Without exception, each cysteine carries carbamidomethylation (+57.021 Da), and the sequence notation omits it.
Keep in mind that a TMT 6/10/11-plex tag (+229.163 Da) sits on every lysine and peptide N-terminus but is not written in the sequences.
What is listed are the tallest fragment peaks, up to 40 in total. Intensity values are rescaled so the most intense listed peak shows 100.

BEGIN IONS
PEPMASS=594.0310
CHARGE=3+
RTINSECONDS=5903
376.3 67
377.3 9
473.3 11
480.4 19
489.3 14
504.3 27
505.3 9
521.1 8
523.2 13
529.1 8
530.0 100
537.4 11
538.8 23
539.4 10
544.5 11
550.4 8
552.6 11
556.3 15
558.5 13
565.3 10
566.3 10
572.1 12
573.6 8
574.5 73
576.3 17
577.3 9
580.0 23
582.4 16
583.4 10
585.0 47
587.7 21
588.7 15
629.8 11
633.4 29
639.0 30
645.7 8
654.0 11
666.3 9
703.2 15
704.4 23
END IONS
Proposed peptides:
1) LFSSIVTVAEQK [99%]
Modifications: only the fixed ones; Intensity explained: 49%; Backbone bonds with an ion: 6 of 11; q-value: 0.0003; Protein: tRNA-dihydrouridine(20) synthase [NAD(P)+]-like (DUS2, Q9NX74); Taxon: Homo sapiens; Measured neutral mass: 1779.071 Da; Residues the ladder does not order: L1-F2, S3-T7
Peak identities:
  376.3 y1
  504.3 y2
  633.4 y3
  704.4 y4
  645.7 y10 2+
  489.3 b7 2+
  574.5 b9 2+
  639.0 b10 2+
  530.0 b8-H2O 2+
  377.3 y1 13C
  505.3 y2 13C

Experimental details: The sample was taken from Homo sapiens. Sample details: material: formalin-fixed paraffin-embedded tumour tissue; clinical group: soft tissue sarcoma; mixed: 10 sarcoma patient samples plus pooled reference; fraction: high-pH fraction 04. Protein cleavage by trypsin. How were the spectra acquired? On Orbitrap Fusion Lumos, using CID. Fragment masses are of low resolution, good to about 0.5 m/z.